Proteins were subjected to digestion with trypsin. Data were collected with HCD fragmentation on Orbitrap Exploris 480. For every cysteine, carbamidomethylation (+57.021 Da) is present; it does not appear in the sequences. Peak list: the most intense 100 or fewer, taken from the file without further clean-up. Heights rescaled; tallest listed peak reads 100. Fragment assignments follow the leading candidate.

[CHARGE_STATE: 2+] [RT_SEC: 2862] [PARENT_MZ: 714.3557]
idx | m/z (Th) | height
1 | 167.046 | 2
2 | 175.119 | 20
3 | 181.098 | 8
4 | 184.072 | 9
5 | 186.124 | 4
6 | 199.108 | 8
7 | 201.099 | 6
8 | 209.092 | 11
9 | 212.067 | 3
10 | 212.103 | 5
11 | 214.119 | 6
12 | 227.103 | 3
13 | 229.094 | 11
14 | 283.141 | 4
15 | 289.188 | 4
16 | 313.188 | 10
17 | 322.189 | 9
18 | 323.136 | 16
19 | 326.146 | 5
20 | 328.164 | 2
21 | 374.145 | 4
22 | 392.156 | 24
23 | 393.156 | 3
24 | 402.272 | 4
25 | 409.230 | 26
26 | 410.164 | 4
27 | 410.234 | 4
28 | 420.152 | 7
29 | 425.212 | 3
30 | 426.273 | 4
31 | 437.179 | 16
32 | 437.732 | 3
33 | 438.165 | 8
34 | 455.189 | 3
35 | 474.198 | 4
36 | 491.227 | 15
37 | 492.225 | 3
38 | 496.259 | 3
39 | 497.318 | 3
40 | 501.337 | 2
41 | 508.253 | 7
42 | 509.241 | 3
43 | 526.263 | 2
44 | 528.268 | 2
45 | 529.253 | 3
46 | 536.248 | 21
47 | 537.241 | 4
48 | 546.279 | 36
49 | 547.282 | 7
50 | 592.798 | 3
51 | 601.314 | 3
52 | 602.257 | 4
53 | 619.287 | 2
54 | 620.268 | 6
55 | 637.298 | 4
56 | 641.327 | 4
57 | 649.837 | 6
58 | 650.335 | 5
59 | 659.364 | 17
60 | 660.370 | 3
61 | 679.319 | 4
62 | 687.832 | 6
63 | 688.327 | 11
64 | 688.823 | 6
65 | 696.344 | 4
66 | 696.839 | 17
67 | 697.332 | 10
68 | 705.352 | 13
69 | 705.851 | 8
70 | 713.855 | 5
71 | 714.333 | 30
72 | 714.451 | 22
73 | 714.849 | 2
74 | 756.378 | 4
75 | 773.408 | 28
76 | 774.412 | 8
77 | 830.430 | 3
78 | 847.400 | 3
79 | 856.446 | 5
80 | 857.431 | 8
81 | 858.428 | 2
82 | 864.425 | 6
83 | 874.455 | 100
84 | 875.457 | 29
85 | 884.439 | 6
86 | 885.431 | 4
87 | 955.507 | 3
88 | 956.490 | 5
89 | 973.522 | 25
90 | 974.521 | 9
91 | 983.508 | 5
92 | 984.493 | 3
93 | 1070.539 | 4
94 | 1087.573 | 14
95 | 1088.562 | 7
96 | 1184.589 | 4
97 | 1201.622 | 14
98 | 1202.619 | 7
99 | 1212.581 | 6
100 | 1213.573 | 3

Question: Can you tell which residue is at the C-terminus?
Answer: R, arginine.

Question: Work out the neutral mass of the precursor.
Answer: Computed: 1426.697 Da. Method: (m/z − 1.00728) × 2.

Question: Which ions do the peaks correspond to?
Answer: y1 +R at 175.119; y2 +F at 322.189; y4 +HS at 546.279; y5 +L at 659.364; y6 +N at 773.408; y7 +T at 874.455; y7^2 at 437.732; y8 +V at 973.522; y9 +N at 1087.573; y10 +N at 1201.622; y10^2 at 601.314; y11^2 +P at 649.837; b2 +EP at 227.103; b4 +NN at 455.189; y4-18 at 528.268; y4-17 at 529.253; y6-17 at 756.378; y7-18 at 856.446; y7-17 at 857.431; y8-18 at 955.507; y8-17 at 956.490; y9-17 at 1070.539; y10-17 at 1184.589; y10-17^2 at 592.798; y11-17^2 at 641.327; b2-18 at 209.092; b3-18 at 323.136; b4-18 at 437.179; b4-17 at 438.165; b5-18 at 536.248; b6-18 at 637.298; b8-18 at 864.425; a2 at 199.108; precursor-18^2 at 705.352; internal NV-28 at 186.124; internal NN-28 at 201.099; internal PN at 212.103; internal NV at 214.119; internal NN at 229.094; internal PNN at 326.146; internal NNV at 328.164; internal PNNVT at 526.263; y4 isotope at 547.282; y11^2 isotope at 650.335; y5 isotope at 660.370; precursor-18^2 isotope at 705.851; y6 isotope at 774.412; y7-17 isotope at 858.428; y7 isotope at 875.457; y8 isotope at 974.521; y10 isotope at 1202.619

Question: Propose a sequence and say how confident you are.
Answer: EPNNVTNLHSFR (secure, 99%)

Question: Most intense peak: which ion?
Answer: m/z 874.455 is due to y7, that is, the last 7 residues (TNLHSFR), charge 1+.